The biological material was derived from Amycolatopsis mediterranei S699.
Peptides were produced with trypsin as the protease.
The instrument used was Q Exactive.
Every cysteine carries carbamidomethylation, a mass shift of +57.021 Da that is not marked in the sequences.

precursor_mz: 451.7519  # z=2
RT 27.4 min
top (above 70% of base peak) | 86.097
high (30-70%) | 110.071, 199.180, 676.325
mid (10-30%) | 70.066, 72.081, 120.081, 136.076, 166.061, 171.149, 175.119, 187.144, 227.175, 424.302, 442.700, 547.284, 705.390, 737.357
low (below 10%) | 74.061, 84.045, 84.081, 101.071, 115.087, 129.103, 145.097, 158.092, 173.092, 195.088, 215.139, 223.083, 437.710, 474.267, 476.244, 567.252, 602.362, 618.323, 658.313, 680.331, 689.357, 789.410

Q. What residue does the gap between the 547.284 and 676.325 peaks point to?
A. Delta = 129.041; match: glutamate (E) (residue mass 129.043).

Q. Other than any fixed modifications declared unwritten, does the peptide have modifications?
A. No, none to report.

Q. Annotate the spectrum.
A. 175.119 y1; 476.244 y4; 547.284 y5; 676.325 y6; 789.410 y7; 227.175 b2; 158.092 y1-NH3; 658.313 y6-H2O; 199.180 a2; 145.097 AT-CO internal; 173.092 AT internal; 74.061 imm(T); 84.045 imm(E-H2O); 86.097 imm(L/I)

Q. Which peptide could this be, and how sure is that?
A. LLEATAER (prob. 99%)

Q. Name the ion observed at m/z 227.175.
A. m/z 227.175 is b2: the first 2 residues (LL), charge 1+.

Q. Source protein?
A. Aromatic compounds degradation protein paaI (RAM_31465, A0A9R0P1V0), residues 33 to 40.

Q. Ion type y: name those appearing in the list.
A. y1, y4, y5, y6 and y7.